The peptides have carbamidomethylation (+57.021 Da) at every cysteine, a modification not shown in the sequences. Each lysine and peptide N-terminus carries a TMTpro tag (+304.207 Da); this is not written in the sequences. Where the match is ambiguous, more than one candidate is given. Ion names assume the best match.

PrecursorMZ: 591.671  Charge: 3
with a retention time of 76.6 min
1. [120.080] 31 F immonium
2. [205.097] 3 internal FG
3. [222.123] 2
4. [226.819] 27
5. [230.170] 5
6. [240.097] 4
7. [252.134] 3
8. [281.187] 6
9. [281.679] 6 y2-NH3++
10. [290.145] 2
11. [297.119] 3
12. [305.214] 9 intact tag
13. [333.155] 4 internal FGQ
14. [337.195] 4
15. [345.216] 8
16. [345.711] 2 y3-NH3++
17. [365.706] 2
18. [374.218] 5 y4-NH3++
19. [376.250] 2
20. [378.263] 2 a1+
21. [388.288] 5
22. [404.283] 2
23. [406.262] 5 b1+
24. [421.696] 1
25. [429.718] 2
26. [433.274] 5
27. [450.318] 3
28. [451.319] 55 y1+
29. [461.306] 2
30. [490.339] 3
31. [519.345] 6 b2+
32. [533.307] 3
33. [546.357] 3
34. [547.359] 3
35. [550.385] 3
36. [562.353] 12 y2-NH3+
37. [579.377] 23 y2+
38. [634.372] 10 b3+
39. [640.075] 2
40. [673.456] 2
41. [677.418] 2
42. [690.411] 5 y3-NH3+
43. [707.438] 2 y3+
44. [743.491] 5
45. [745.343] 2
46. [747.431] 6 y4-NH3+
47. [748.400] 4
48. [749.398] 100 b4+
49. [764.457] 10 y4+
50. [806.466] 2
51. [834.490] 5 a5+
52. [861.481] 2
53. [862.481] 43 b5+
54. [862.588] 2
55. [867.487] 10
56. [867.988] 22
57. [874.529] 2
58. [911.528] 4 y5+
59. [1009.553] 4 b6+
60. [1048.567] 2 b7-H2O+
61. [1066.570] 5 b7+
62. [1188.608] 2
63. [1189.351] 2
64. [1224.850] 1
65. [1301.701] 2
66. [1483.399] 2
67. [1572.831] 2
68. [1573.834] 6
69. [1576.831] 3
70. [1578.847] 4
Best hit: TLDDIFGQQK
Probability correct: 99%
Alternatives: nothing close
Formula: C67[13C]14H131N15[15N]4O24; Theoretical neutral mass: 1771.9965 Da; Source protein: Replication-associated recombination protein A (Bd0869, Q6MPI4); Location: 36-45; Species: Bdellovibrio bacteriovorus; Observed mass: 1771.991 Da

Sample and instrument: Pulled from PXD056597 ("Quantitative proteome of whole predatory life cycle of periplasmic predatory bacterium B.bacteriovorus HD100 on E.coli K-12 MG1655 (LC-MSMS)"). Sample origin: Bdellovibrio bacteriovorus HD100. Sample conditions: strain: HD100 and K-12 MG1655; material: cell pellet; genotype: wild type; medium: Ca/HEPES buffer. The enzyme used for digestion was trypsin. Acquired on Orbitrap Fusion Lumos.